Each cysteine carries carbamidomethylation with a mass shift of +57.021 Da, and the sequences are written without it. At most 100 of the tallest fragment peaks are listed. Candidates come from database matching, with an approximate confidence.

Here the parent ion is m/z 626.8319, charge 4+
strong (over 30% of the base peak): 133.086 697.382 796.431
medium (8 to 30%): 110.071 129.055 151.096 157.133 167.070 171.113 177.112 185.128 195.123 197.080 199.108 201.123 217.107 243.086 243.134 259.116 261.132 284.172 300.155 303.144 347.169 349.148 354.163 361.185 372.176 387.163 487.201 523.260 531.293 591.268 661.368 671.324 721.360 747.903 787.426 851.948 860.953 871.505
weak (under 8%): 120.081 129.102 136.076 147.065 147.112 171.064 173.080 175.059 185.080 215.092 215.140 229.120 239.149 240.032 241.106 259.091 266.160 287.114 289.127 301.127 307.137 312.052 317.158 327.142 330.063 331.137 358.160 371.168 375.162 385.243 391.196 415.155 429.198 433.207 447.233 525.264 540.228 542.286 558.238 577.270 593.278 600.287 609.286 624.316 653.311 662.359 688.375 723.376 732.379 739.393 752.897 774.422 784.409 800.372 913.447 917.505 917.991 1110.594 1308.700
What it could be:
  LADLEELEPTPGRPDPLTLYHK | very strong, 99%
Mods: none | Formula: C113H178N28O36 | Explained intensity: 47% | Protein match: Menin (MEN1, O00255) | Location: 283-304 | Organism: Homo sapiens
Ions assigned: 147.112 -> y1 | 284.172 -> y2 | 447.233 -> y3 | 661.368 -> y5 | 871.505 -> y7 | 697.382 -> y12(2+) | 747.903 -> y13(2+) | 796.431 -> y14(2+) | 531.293 -> y14(3+) | 860.953 -> y15(2+) | 917.505 -> y16(2+) | 185.128 -> b2 | 300.155 -> b3 | 542.286 -> b5 | 671.324 -> b6 | 784.409 -> b7 | 913.447 -> b8 | 129.102 -> y1-H2O | 266.160 -> y2-H2O | 688.375 -> y12-H2O(2+) | 739.393 -> y13-NH3(2+) | 787.426 -> y14-H2O(2+) | 851.948 -> y15-H2O(2+) | 653.311 -> b6-H2O | 157.133 -> a2 | 354.163 -> internal-LEE-H2O | 358.160 -> internal-DLE | 372.176 -> internal-LEE | 429.198 -> internal-ADLE | 487.201 -> internal-DLEE | 523.260 -> internal-PGRPD | 110.071 -> imm. H | 136.076 -> imm. Y

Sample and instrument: The origin of the sample is Homo sapiens. Note that fragmentation was by HCD.